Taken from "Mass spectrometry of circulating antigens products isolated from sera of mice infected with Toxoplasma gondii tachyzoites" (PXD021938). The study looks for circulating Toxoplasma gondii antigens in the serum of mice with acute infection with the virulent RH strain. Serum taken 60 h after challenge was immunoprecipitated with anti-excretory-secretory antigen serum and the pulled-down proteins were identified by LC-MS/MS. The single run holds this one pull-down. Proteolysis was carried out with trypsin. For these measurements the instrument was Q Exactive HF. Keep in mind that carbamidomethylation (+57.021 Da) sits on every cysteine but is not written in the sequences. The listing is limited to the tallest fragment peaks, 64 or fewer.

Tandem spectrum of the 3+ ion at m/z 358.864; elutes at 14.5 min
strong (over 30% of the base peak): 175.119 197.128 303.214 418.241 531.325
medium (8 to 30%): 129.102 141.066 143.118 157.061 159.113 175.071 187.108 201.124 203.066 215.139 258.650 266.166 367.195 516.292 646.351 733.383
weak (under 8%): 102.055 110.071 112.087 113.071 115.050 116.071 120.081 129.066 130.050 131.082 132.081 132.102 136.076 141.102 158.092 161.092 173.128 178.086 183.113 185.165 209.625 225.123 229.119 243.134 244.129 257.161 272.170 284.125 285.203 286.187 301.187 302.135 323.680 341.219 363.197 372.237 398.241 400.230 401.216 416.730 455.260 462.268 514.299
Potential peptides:
  ELVSDLDKR	99%
Modifications: none
Elemental formula: C45H79N13O17
Calculated monoisotopic mass: 1073.5717 Da
Matched intensity: 70%
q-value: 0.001
Peak assignments:
  102.055 a1
  112.087 immonium R-NH3
  158.092 y1-NH3
  159.113 internal VS-CO
  175.071 internal SD-CO
  175.119 y1
  187.108 internal VS
  201.124 internal DL-CO
  203.066 internal SD
  209.625 y3++
  215.139 a2
  225.123 b2-H2O
  229.119 internal DL
  243.134 b2
  244.129 internal DK
  257.161 y4-H2O++
  266.166 y4++
  284.125 internal VSD-H2O
  285.203 y2-H2O
  286.187 y2-NH3
  302.135 internal VSD
  303.214 y2
  323.680 y5++
  367.195 y6++
  400.230 y3-H2O
  401.216 y3-NH3
  416.730 y7++
  418.241 y3
  514.299 y4-NH3
  531.325 y4
  646.351 y5
  733.383 y6